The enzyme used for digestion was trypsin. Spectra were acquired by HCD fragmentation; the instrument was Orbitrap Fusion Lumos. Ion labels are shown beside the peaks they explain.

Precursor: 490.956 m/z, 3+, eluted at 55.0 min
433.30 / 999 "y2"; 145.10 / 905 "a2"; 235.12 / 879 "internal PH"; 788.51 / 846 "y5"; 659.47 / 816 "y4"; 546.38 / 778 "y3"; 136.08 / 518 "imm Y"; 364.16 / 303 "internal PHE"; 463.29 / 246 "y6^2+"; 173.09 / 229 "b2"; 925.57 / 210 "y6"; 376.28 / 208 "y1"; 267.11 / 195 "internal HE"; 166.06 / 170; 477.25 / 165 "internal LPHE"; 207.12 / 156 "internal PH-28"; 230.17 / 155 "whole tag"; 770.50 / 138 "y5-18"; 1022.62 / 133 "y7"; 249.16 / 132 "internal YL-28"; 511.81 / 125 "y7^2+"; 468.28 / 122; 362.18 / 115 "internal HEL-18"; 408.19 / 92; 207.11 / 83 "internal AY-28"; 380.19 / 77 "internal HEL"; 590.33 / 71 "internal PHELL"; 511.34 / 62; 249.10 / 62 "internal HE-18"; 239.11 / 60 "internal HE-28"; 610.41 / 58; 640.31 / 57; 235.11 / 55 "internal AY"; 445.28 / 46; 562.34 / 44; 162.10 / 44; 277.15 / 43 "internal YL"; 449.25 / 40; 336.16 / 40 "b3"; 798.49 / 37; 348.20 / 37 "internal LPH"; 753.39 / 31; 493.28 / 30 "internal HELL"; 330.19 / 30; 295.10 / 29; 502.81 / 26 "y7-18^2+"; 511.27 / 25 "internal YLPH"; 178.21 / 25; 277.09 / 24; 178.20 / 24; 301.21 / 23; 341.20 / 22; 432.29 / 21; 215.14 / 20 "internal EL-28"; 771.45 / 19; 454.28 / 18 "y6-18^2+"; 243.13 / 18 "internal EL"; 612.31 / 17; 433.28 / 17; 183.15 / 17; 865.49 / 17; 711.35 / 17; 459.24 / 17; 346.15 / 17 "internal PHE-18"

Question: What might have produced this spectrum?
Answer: TAYLPHELLGK[TMT6plex] - 99%

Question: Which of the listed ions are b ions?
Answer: b2 and b3.

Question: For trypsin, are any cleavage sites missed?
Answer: No site was missed.

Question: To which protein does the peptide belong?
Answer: Small ribosomal subunit protein mS29 (Dap3, Q9ER88), residues 314 to 324.